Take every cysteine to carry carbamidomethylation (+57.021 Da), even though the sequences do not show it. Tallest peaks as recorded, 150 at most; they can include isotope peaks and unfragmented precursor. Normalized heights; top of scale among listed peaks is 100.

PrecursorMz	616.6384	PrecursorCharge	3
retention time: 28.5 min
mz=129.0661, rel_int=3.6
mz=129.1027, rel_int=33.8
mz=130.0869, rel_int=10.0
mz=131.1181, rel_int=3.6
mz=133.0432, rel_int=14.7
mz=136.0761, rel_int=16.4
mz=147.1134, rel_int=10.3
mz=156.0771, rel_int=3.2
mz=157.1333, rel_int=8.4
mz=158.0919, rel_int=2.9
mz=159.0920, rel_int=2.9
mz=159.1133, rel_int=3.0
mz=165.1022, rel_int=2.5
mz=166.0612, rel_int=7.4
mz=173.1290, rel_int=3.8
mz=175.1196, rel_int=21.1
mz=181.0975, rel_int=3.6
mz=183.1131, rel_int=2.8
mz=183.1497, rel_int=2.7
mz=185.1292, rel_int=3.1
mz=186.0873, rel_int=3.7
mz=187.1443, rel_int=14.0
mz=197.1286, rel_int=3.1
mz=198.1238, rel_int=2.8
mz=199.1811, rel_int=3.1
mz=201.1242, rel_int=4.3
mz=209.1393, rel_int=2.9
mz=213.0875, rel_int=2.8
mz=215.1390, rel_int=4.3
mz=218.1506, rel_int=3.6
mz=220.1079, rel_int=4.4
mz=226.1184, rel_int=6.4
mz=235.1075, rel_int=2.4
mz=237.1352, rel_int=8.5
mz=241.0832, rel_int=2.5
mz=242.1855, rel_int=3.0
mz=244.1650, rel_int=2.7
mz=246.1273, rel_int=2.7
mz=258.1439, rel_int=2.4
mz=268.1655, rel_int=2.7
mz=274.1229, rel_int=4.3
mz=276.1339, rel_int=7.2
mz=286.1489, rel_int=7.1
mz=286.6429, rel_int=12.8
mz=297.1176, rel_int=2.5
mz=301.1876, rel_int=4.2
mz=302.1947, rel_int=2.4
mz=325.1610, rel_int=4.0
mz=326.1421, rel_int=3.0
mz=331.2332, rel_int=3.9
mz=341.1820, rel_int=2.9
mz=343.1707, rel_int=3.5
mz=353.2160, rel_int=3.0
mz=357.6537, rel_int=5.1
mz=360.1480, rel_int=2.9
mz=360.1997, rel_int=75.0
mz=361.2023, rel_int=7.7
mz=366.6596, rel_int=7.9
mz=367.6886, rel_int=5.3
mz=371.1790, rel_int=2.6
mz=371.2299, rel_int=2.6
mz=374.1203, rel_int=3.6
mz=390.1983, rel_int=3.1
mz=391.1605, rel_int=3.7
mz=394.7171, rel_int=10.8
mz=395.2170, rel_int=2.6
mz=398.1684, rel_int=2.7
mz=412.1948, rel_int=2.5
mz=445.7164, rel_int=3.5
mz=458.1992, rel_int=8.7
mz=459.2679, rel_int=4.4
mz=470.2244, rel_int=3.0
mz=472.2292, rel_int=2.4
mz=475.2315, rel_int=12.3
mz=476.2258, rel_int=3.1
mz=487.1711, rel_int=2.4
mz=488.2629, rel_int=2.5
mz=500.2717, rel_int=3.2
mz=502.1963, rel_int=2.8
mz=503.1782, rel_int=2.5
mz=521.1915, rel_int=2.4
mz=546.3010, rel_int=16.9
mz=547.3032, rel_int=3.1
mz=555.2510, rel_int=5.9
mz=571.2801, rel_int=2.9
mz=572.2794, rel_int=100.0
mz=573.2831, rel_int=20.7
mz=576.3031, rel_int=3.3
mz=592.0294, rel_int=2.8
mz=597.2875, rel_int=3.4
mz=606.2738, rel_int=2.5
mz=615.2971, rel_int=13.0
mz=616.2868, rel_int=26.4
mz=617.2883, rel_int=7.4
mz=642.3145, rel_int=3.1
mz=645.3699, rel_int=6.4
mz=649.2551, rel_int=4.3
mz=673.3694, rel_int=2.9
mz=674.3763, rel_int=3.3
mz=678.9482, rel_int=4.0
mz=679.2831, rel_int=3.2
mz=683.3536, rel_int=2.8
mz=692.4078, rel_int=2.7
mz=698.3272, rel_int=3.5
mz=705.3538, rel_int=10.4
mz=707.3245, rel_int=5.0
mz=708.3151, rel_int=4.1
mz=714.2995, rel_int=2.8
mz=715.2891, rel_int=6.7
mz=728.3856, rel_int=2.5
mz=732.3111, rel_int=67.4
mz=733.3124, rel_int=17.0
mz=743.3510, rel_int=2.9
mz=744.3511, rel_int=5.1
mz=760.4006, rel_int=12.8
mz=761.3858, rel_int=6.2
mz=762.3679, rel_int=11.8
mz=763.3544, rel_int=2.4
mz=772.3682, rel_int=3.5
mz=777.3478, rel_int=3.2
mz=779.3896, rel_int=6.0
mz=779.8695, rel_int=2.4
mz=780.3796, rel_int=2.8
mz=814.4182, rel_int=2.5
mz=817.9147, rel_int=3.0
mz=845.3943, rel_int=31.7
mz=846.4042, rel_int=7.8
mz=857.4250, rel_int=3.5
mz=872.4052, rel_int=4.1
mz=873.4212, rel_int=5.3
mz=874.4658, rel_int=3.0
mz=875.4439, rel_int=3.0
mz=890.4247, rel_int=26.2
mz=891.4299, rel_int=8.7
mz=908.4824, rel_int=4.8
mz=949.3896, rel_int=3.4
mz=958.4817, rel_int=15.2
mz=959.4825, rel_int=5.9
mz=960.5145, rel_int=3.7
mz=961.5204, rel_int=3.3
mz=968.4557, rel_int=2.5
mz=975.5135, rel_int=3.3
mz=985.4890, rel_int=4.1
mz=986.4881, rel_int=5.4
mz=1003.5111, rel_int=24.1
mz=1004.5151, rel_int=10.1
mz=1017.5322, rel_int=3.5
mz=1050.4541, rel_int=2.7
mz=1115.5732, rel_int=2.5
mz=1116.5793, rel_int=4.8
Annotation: imm. C(cam) 133.0432, y1-NH3 158.0919, y1 175.1196, int(GQ) 186.0873, int(PD) 213.0875, b2 242.1855, int(LC-CO) 246.1273, int(KE) 258.1439, int(LC) 274.1229, int(FQ) 276.1339, y2-NH3 286.1489, y5(2+) 286.6429, y3-NH3 343.1707, b3-H2O 353.2160, y6-H2O(2+) 357.6537, y3 360.1997, y3 iso1 361.2023, y6(2+) 366.6596, b3 371.2299, int(EED) 374.1203, int(DFQ) 391.1605, int(PDGQ) 398.1684, b7(2+) 445.7164, y4-NH3 458.1992, y4 475.2315, b4 500.2717, int(EEDF) 521.1915, y5-NH3 555.2510, y5 572.2794, y5 iso1 573.2831, b5-H2O 597.2875, y6-H2O 714.2995, y6-NH3 715.2891, y6 732.3111, y6 iso1 733.3124, b6-H2O 744.3511, b6 762.3679, y7 845.3943, y7 iso1 846.4042, b7 890.4247, b7 iso1 891.4299, y8 958.4817, y8 iso1 959.4825, a8 975.5135, b8-NH3 986.4881, b8 1003.5111, b8 iso1 1004.5151
Leading candidate: LKEEDFQLLCPDGQR
Confidence in the match: 0.98
Alternative assignments: nothing close
Elemental formula: C79H126N22O27S
Theoretical neutral mass: 1846.8883 Da
Precursor mass error: +2.7 ppm
Intensity explained: 55%
Backbone bonds with an ion: 11 of 14
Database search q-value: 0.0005
Observed mass: 1846.893 Da

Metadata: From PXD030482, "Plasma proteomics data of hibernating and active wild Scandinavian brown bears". The sample is from Ursus arctos arctos. The sample: material: blood plasma (EDTA); extract: 50K MWCO filter permeate. Digestion enzyme: trypsin. Precursors were fragmented using HCD; instrument: Q Exactive HF.